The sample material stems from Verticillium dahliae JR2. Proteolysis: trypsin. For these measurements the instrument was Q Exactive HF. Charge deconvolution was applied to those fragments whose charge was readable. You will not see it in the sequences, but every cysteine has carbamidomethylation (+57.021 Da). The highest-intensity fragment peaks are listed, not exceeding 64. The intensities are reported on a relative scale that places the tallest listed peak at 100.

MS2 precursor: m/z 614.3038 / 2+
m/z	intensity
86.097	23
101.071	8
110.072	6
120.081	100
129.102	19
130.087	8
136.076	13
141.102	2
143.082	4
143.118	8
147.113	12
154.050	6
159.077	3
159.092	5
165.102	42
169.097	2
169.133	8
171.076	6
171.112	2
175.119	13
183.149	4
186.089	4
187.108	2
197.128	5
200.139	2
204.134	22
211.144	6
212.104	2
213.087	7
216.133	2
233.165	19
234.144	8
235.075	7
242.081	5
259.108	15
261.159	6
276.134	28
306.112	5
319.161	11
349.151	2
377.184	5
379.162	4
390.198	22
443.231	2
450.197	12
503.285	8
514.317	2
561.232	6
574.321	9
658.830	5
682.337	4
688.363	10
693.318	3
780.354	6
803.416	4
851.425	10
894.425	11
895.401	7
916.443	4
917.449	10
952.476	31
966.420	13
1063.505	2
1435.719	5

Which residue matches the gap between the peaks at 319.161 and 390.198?
Gap 71.037: alanine (A), residue mass 71.037.

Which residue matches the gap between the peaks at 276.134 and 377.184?
Between the peaks lies a gap of 101.050, matching threonine (T), for which the residue mass is 101.048.

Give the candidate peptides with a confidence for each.
FQTYNAIADGK (99%)

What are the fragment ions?
Imm-F at 120.081, y9 at 952.476, b2 at 276.134, Imm-L/I at 86.097, y2 at 204.134, y4 at 390.198, y1-H2O at 129.102, b2-NH3 at 259.108, Imm-Y at 136.076, int(TYNA) at 450.197, y1 at 147.113, y3 at 319.161, y8 at 851.425, y7 at 688.363, y6 at 574.321, y5 at 503.285, y1-NH3 at 130.087, Imm-Q at 101.071, b3 at 377.184, int(NA) at 186.089, int(TYN) at 379.162, y2-NH3 at 187.108, int(YNA) at 349.151